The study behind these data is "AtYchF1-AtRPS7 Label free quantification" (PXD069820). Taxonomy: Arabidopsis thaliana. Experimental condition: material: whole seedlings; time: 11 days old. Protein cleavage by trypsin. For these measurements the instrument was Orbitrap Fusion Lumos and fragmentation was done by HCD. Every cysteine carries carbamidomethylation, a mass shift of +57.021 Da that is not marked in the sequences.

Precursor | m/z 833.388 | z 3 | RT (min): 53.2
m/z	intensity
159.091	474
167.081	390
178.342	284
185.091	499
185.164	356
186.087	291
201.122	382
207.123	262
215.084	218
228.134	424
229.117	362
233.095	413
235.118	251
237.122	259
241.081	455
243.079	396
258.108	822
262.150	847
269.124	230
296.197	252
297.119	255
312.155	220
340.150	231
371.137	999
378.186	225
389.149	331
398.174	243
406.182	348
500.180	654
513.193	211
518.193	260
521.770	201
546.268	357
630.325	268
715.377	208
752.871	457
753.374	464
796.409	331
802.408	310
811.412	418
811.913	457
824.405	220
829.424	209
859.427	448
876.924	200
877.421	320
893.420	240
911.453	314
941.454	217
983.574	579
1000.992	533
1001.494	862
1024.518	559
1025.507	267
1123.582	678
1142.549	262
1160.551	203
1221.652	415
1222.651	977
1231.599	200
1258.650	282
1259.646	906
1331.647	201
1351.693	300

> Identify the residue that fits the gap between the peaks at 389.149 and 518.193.
Observed 129.044, residue mass 129.043, matched to glutamate (E).

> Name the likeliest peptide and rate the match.
EMQEVEGQTDEVVLDHLHATAF (99%)

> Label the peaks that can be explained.
233.095 a2, 237.122 y2, 243.079 b2-H2O, 371.137 b3-H2O, 389.149 b3, 500.180 b4-H2O, 518.193 b4, 546.268 y5, 796.409 y7, 876.924 y16++, 877.421 y16++ iso1, 893.420 y8-H2O, 911.453 y8, 941.454 y17++, 1024.518 y9, 1123.582 y10, 1222.651 y11, 1351.693 y12

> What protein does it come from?
Probable mitochondrial-processing peptidase subunit beta, mitochondrial (MPPbeta, Q42290), residues 221 to 242; it is shared, with other genes numbering 1.

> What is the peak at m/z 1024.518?
The m/z 1024.518 peak is y9, meaning the last 9 residues (LDHLHATAF), charge 1+.